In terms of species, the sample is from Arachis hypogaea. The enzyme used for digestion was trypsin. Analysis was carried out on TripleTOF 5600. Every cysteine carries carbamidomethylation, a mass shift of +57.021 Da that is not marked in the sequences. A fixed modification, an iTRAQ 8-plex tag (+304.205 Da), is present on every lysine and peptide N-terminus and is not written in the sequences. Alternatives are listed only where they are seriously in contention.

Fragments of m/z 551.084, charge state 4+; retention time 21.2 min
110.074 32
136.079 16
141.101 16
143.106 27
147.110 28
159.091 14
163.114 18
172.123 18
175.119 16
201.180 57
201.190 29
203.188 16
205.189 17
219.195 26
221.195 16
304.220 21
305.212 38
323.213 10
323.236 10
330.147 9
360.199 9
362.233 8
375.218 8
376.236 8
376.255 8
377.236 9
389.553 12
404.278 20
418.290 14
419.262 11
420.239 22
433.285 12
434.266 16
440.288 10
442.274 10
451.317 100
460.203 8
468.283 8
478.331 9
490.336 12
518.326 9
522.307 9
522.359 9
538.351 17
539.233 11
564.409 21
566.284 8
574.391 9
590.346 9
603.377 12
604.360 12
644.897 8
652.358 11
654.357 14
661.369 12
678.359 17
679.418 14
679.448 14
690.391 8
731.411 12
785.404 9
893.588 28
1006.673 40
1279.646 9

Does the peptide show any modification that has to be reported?
No.

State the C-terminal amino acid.
Lysine, written K.

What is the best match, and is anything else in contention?
1. VGKLPGQSFDIK, 0.99

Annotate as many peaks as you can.
451.317: y1
564.409: y2
679.418: y3
404.278: b1
893.588: b3
1006.673: b4
644.897: b7^2+
305.212: cleaved tag

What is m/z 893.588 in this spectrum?
You are looking at b3 at m/z 893.588, which corresponds to the first 3 residues (VGK), charge 1+.

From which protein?
Carboxypeptidase (Ahy_A01g001402, A0A445EN51), residues 35 to 46.